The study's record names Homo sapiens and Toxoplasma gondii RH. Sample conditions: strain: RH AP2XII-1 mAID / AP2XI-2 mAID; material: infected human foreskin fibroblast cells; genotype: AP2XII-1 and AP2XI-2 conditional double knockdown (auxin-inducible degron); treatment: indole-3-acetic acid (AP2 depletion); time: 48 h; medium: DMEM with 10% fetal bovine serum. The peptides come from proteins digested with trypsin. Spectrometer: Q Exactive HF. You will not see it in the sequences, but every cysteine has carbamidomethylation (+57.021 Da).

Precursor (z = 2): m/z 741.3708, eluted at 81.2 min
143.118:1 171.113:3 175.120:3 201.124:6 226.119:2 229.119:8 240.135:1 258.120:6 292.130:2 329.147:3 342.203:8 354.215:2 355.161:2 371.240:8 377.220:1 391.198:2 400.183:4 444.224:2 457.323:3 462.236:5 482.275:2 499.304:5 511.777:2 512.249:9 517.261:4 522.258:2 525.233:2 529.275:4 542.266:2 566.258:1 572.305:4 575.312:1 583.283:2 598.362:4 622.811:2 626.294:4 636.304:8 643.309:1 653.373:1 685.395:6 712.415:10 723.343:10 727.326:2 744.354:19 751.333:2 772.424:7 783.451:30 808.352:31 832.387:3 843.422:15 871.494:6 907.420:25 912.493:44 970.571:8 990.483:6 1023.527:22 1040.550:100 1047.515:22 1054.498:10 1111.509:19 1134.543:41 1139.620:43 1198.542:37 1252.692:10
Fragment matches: {"y4+": 522.258, "y5+": 636.304, "y6+": 751.333, "y7+": 808.352, "y8+": 907.420, "y9+": 1054.498, "y10+": 1111.509, "y11+": 1198.542, "b2+": 171.113, "y5-CH4SO+": 572.305, "y7-CH4SO+": 744.354, "y8-CH4SO+": 843.422, "y10-CH4SO+": 1047.515, "y11-CH4SO+": 1134.543, "a2+": 143.118, "int SGF": 292.130, "int SGFV": 391.198}
Best match: VAISGFVGDNM[Oxidation]VEK (confident)
Modified residues: oxidation on M11
Chemical formula: C64H104N16O22S
Calculated mass: 1480.7232 Da
Protein's organism: Toxoplasma gondii
Observed mass: 1480.727 Da
Termini: one end was not made by the enzyme